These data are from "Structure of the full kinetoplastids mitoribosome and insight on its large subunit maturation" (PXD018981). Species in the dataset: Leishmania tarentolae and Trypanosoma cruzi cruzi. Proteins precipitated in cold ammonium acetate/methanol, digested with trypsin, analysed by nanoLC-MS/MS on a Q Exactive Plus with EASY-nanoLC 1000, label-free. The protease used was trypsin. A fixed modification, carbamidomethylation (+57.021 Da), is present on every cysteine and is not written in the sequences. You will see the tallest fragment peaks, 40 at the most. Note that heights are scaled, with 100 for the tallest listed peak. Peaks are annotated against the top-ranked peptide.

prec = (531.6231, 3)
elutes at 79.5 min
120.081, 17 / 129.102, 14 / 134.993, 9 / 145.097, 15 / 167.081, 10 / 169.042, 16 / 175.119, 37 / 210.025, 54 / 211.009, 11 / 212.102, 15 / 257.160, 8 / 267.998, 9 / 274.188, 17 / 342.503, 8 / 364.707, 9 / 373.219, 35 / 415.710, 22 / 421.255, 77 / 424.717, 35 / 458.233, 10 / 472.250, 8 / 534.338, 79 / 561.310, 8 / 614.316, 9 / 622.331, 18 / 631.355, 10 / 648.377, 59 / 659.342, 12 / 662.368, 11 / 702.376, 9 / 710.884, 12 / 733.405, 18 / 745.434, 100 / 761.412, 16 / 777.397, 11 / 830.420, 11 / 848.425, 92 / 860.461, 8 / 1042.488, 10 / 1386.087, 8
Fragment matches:
- 175.119: y1
- 274.188: y2
- 421.255: y3
- 534.338: y4
- 648.377: y5
- 745.434: y6
- 373.219: y6^2
- 860.461: y7
- 710.884: y11^2
- 761.412: y12^2
- 458.233: b4
- 733.405: b6
- 848.425: b7
- 424.717: b7^2
- 257.160: y2-17
- 631.355: y5-17
- 364.707: y6-17^2
- 702.376: y11-17^2
- 830.420: b7-18
- 415.710: b7-18^2
- 1042.488: b9-17
- 145.097: a2
- 212.102: int. PN
- 561.310: int. ERFK
- 120.081: imm F
Assignment: ATERFKDPNLFVR, probability 0.99
Modifications: none
Elemental formula: C72H113N21O20
Precursor error: +0.2 ppm
Intensity explained: 78%
From protein: Uncharacterized protein (C3747_37g43, A0A2V2X1D8)
Species: Trypanosoma cruzi
Order taken from the database: E3-R4, F5-K6